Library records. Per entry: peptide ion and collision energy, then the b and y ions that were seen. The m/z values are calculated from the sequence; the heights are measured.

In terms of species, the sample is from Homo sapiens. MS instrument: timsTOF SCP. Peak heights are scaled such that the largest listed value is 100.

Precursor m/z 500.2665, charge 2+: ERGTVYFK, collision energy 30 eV
	286.15;22 [b2]
	294.18;42 [y2]
	444.22;23 [b4]
	457.24;23 [y3]
	543.29;42 [b5]
	706.35;100 [b6]
	714.38;27 [y6]
	853.42;29 [b7]
	870.48;23 [y7]

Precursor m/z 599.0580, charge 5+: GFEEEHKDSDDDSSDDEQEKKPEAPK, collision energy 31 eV
	444.25;51 [y4]
	463.18;65 [b4]
	527.80;85 [y9++]
	541.30;18 [y5]
	592.32;40 [y10++]
	649.83;84 [y11++]
	669.39;18 [y6]
	702.76;65 [b12++]
	729.28;43 [b6]
	746.28;100 [b13++]
	750.86;88 [y13++]
	794.38;39 [y14++]
	847.31;81 [b15++]
	857.38;65 [b7]
	926.53;42 [y8]

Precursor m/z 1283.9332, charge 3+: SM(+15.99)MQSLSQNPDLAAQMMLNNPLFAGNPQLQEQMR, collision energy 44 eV
	306.16;76 [y2]
	515.26;75 [y8++]
	563.26;62 [y4]
	600.79;38 [y10++]
	694.29;42 [b6]
	814.91;68 [y14++]
	871.94;63 [y15++]
	1023.42;100 [b9]
	1029.51;48 [y8]
	1143.56;43 [y9]
	1180.57;76 [y20++]

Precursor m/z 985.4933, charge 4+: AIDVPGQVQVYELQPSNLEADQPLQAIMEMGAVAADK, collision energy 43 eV
	300.16;100 [b3]
	399.22;44 [b4]
	631.34;54 [y7]
	681.36;61 [b7]
	772.89;55 [y15++]
	780.43;13 [b8]
	891.42;62 [y9]
	908.48;6 [b9]
	1007.55;13 [b10]
	1022.46;16 [y10]
	1135.55;51 [y11]
	1170.62;62 [b11]

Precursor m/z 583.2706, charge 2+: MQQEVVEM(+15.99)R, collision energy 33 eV
	260.11;93 [b2]
	388.16;39 [b3]
	451.20;100 [y3]
	550.27;38 [y4]
	616.28;87 [b5]
	649.33;49 [y5]
	778.38;29 [y6]
	906.43;61 [y7]